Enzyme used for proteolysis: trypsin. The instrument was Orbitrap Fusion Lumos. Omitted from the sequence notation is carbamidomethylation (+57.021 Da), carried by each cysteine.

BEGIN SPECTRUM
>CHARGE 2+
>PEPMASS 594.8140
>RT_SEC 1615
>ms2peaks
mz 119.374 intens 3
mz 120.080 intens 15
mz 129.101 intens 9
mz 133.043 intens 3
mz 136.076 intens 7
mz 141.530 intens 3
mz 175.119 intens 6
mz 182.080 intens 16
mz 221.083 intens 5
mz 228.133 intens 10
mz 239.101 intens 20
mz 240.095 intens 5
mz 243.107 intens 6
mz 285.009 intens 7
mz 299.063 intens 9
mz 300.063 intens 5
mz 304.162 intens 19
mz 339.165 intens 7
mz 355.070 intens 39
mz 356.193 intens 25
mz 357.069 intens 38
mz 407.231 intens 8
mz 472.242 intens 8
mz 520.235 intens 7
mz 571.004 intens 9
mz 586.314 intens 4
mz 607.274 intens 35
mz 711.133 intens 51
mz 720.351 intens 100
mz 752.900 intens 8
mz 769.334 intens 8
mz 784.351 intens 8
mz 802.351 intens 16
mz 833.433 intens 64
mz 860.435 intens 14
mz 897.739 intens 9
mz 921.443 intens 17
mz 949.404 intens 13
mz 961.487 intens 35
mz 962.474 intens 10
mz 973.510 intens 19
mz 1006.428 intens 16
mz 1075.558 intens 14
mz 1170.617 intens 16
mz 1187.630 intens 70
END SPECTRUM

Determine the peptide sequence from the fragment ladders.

Given a precursor m/z of 594.8140 and a charge of 2+, the neutral mass equals 1187.613 Da.

y ions in order from the C-terminus, measured from water plus a proton (19.018):
y1 175.119: +156.101 = R
y2 304.162: +129.043 = E
y4 520.235: +216.073 = a gap (could be D + T, or E + S, in either order)
y5 607.274: +87.039 = S
y6 720.351: +113.077 = L/I
y7 833.433: +113.082 = L/I
y8 961.487: +128.054 = Q
Final y -> MH+: 227.13 = a gap (could be A + R, or L/I + N, or Q + V, in either order)

The b-ion series, read from the N-terminus, with a start of 1.007 (one proton):
b2 228.133: +227.126 = a gap (could be A + R, or L/I + N, or Q + V, in either order)
b3 356.193: +128.060 = Q

From these steps alone: (227.126 Da)QLLS(216.073 Da)ER. L stands for leucine or isoleucine, which have the same mass.

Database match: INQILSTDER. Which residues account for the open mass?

Gap 227.126 -> IN (227.127)
Gap 216.073 -> TD (216.075)
The peptide's calculated mass is 1187.615 Da.

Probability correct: 99%
Matched peaks: y1 (175.119); b2 (228.133); int(NQ) (243.107); y2 (304.162); b3-NH3 (339.165); b3 (356.193); y8-H2O²⁺ (472.242); y4 (520.235); y5 (607.274); y6 (720.351); y7 (833.433); y8 (961.487); y9 (1075.558)